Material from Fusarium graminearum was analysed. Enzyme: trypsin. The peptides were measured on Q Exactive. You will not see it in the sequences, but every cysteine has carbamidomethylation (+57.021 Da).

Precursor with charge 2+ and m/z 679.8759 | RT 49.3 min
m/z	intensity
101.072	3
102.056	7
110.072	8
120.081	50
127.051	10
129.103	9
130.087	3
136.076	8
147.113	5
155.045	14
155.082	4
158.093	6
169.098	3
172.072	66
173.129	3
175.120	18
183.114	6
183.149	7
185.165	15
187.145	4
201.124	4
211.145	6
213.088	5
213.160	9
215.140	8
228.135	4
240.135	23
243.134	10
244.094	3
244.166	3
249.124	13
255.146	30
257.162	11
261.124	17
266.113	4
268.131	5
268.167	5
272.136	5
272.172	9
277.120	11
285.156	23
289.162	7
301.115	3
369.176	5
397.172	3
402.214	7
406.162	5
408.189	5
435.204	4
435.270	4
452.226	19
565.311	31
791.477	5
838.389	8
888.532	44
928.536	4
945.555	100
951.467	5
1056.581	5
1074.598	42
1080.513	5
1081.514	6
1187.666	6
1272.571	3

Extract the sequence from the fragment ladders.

At charge 2+, a precursor m/z of 679.8759 gives a neutral mass of 1357.737 Da.

The y-ion series, read from the C-terminus, with a start of 19.018 (water plus a proton):
y1 175.120: +156.102 = R
y2 289.162: +114.042 = N
y3 452.226: +163.064 = Y
y4 565.311: +113.085 = L/I
y6 791.477: +226.166 = perhaps L/I + L/I
y7 888.532: +97.055 = P
y8 945.555: +57.023 = G
y9 1074.598: +129.043 = E
Remaining mass between the last y ion and MH+: 284.15 = possibly F + H, or Q + R

b ions read from the N-terminal end; the starting point is a proton (1.007):
b2 172.072: +171.065 = possibly G + N
b3 285.156: +113.084 = L/I

What the steps support is {171.065}LEGP{226.166}LYNR; they leave the rest open. L stands for leucine or isoleucine, which have the same mass.

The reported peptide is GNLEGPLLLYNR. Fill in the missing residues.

171.065 = GN (calculated 171.064)
226.166 = LL (calculated 226.168)
Peptide mass: 1357.735 Da (calculated).

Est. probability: 99%
Explained peaks: [(175.120, "y1+"), (289.162, "y2+"), (452.226, "y3+"), (565.311, "y4+"), (791.477, "y6+"), (888.532, "y7+"), (945.555, "y8+"), (1074.598, "y9+"), (172.072, "b2+"), (285.156, "b3+"), (158.093, "y1-NH3+"), (272.136, "y2-NH3+"), (435.204, "y3-NH3+"), (928.536, "y8-NH3+"), (1056.581, "y9-H2O+"), (155.045, "b2-NH3+"), (268.131, "b3-NH3+"), (397.172, "b4-NH3+"), (257.162, "a3+"), (155.082, "internal-GP"), (183.149, "internal-PL-CO"), (211.145, "internal-PL"), (215.140, "internal-LE-CO"), (228.135, "internal-NL"), (243.134, "internal-LE"), (268.167, "internal-GPL"), (102.056, "imm. E"), (136.076, "imm. Y")]
Likely co-fragmented peptide: FEELCQDLFR (2+), giving b2+ 277.120, b3+ 406.162, y3+ 435.270, y6+ 838.389, y8+ 1080.513